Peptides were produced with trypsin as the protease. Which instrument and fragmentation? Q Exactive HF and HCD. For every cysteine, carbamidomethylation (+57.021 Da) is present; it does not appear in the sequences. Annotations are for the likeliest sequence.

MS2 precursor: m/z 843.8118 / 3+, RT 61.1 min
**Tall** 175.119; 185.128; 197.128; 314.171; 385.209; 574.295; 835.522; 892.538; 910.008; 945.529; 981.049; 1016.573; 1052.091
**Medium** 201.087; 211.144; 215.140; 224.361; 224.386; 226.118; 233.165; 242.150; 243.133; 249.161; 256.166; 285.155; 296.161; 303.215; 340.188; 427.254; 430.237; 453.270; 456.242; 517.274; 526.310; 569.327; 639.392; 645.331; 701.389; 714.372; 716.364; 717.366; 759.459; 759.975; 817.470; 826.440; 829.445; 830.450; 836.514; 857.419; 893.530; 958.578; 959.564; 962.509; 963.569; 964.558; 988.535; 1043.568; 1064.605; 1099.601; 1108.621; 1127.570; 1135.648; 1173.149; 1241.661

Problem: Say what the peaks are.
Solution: 175.12: y1 +R, 526.31: y4 +THL, 639.39: y5 +L, 835.52: y7 +PV, 892.54: y8 +G, 963.57: y9 +A, 1064.61: y10 +T, 1135.65: y11 +A, 759.46: y14 2+ +RLL, 910.01: y17 2+ +GED, 945.53: y18 2+ +A, 981.05: y19 2+ +A, 1016.57: y20 2+ +A, 1052.09: y21 2+ +A, 1108.62: y22 2+ +L, 1173.15: y23 2+ +E, 185.13: b2 +LA, 314.17: b3 +E, 427.25: b4 +L, 569.33: b6 +AA, 1043.57: y21-NH3 2+, 296.16: b3-H2O, 197.13: PV internal, 201.09: AE internal, 215.14: LT internal, 226.12: AGP internal, 243.13: EL internal, 256.17: LAA internal, 285.16: AAAA internal, 385.21: AELA internal

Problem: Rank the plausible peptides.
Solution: LAELAAAAGEDRLLATAGPVLTHLR
Match confidence: 99%

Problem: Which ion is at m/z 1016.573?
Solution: What appears at m/z 1016.573 is y20 2+, namely the last 20 residues (AAAGEDRLLATAGPVLTHLR), charge 2+.

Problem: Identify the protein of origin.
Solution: IclR family transcriptional regulator NdgR (ndgR, A0ABY6IFK5), residues 68 to 92.

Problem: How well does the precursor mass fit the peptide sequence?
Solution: Calculated m/z: 843.8098; error: +2.4 ppm.

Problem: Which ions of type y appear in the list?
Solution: y1, y4, y5, y7, y8, y9, y10, y11, y14, y17, y18, y19, y20, y21, y22 and y23.